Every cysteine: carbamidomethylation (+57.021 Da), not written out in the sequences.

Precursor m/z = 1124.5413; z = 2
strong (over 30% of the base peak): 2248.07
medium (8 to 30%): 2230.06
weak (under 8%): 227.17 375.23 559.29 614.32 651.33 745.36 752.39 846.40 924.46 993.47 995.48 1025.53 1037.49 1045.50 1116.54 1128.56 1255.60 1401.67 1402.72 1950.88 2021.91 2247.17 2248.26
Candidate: ILATCADTFETTATTEFEVK (99%)
PTMs: only the fixed ones; Calculated monoisotopic mass: 2247.0617 Da; Intensity explained: 80%; Observed mass: 2247.068 Da
Labelled peaks: y3 375.23, b5 559.29, y5 651.33, b7 745.36, y6 752.39, b8 846.40, y8 924.46, b9 993.47, y9 1025.53, y11 1255.60, y17 1950.88, y18 2021.91, prec 2248.07

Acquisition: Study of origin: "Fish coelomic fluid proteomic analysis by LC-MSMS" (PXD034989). Digestion: trypsin. Acquisition instrument: timsTOF Pro.